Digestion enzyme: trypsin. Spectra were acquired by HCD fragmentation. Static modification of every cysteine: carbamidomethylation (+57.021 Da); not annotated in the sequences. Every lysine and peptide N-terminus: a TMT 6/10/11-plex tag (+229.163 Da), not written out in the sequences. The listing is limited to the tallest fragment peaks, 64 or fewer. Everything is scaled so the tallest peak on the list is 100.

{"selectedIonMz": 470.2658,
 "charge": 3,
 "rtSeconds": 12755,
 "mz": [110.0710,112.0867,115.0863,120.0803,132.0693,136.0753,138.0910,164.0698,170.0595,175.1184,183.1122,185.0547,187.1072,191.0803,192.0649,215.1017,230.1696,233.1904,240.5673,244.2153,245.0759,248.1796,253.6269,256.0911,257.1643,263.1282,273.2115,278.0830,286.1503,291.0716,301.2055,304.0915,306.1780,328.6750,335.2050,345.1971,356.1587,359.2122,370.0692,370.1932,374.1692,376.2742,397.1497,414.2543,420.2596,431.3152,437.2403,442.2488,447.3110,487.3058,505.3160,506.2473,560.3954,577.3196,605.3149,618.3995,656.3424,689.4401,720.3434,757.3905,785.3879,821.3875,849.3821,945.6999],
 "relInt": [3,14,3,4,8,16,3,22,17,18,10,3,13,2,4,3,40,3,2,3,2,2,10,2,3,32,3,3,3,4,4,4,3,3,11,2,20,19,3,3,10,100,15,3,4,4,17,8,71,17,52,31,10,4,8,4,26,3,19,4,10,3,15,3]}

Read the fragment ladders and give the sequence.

For the precursor at m/z 470.2658 in charge state 3+, the neutral mass is 1407.776 Da.

y ladder, starting at 19.018 for water plus a proton, read from the C-terminus:
y1 376.2742: +357.2564 = K(+229.16)
y2 447.3110: +71.0368 = A
y3 560.3954: +113.0844 = L/I
y4 689.4401: +129.0447 = E
Whole peptide (MH+) minus the last y ion: 719.34 = residues not identified by this step

Take a proton (1.007) as the start and read the b series from the N-terminus:
b1 359.2122: +358.2049 = E with the terminal +229.16
b2 506.2473: +147.0351 = M(+15.99)
b3 605.3149: +99.0676 = V
b4 720.3434: +115.0285 = D
b5 849.3821: +129.0387 = E
Difference between MH+ less water and the last b ion: 541.39 = residues not identified by this step

The match is the peptide EM[+15.9949]VDELAK. Its calculated mass is 1407.769 Da. The ladders do not distinguish L from I.

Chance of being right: 99%
Fragment assignments:
cleaved tag: 230.1696
b1: 359.2122
y1: 376.2742
b2-CH4SO: 442.2488
y2: 447.3110
b2: 506.2473
y3: 560.3954
a3: 577.3196
b3: 605.3149
b4-CH4SO: 656.3424
y4: 689.4401
b4: 720.3434
b5-CH4SO: 785.3879
a5: 821.3875
b5: 849.3821